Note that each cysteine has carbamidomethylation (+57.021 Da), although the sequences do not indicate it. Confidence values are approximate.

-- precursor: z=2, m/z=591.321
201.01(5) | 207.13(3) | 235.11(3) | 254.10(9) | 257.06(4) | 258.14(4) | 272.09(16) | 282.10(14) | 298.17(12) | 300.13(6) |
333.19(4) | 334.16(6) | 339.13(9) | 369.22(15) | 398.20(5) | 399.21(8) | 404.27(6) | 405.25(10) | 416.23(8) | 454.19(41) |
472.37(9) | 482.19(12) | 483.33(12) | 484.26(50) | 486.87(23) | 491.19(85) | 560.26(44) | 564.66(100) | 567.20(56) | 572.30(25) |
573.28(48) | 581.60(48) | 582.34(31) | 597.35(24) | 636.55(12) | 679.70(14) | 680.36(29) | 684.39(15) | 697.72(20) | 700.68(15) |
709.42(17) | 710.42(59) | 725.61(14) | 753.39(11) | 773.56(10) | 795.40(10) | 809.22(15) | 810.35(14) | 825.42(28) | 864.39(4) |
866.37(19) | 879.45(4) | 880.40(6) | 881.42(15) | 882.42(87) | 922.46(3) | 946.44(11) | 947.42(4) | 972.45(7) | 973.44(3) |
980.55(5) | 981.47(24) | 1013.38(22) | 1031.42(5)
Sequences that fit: {"EAVGDLLDAFK(+4.03)": 0.99}
Calculated mass: 1180.6278 Da | Share of listed intensity explained: 52% | Cleavages seen: 9 of 10 | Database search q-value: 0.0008 | Protein match: Eukaryotic translation initiation factor 4 gamma 1 (EIF4G1, Q04637) | Organism: Homo sapiens
Peaks accounted for: [(201.01, "b(2)+"), (272.09, "a(3)+"), (282.10, "b(3)-H2O+"), (298.17, "y(2)+"), (300.13, "b(3)+"), (339.13, "b(4)-H2O+"), (369.22, "y(3)+"), (404.27, "y(7)-H2O++"), (454.19, "b(5)-H2O+"), (484.26, "y(4)+"), (491.19, "y(9)++"), (567.20, "b(6)-H2O+"), (582.34, "precursor-H2O++"), (597.35, "y(5)+"), (680.36, "b(7)-H2O+"), (710.42, "y(6)+"), (795.40, "b(8)-H2O+"), (825.42, "y(7)+"), (864.39, "y(8)-H2O+"), (866.37, "b(9)-H2O+"), (882.42, "y(8)+"), (981.47, "y(9)+"), (1013.38, "b(10)-H2O+"), (1031.42, "b(10)+")]

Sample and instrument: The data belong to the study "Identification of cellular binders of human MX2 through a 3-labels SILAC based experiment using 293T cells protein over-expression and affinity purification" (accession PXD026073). The sample was sourced from Homo sapiens. Sample conditions: strain: 293T; material: cell lysate; extract: streptavidin affinity purification. Proteolysis was carried out with trypsin. The instrument in this experiment was LTQ Orbitrap Velos. Fragment m/z values are accurate only to about 0.5.